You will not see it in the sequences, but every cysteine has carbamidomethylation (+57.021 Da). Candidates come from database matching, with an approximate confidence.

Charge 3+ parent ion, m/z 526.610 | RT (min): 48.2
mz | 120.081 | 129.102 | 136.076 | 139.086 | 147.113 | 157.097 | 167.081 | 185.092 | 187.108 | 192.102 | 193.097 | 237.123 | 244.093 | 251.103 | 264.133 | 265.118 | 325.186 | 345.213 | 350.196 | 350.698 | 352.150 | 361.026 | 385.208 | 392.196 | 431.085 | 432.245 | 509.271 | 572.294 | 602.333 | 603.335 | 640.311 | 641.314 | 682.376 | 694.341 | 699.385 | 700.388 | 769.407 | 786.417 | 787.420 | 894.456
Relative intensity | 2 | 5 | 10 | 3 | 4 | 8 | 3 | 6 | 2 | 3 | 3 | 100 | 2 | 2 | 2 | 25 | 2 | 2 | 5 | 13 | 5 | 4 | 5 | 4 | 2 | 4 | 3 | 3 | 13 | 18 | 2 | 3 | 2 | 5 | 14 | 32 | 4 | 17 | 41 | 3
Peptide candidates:
#1 VDGAVK(gg)TVFDSPTK - 0.90
Modifications: a diglycine remnant of ubiquitin on K6; Molecular formula: C69H112N18O24; Monoisotopic mass: 1576.8097 Da; Bond coverage: 5 of 13; Source protein: Eukaryotic translation initiation factor 4E (A0A0F7SI21); Protein positions: 57-70; Species: Phaffia rhodozyma; Residues the ladder does not order: V1-K6, T7-V8, F9-D10, P12-T13
Fragment ions: 694.341 (y6) | 129.102 (y1-H2O) | 432.245 (y4) | 147.113 (y1) | 894.456 (y8) | 345.213 (y3) | 120.081 (imm F) | 187.108 (a2)
Likely also present: TYSPPLNMK (2+), giving 265.118 (b2) | 352.150 (b3) | 392.196 (y3) | 602.333 (y5) | 699.385 (y6) | 786.417 (y7)

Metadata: Material from Phaffia rhodozyma was analysed. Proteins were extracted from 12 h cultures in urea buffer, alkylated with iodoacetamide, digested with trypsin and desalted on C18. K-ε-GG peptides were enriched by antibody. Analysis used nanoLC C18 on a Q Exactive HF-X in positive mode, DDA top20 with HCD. The sample: strain: CBS 6938; material: cells; time: 12 h culture; extract: K-ε-GG ubiquitin remnant peptide enrichment. Digestion of the proteins employed trypsin. Instrument and fragmentation method: Q Exactive HF-X, HCD.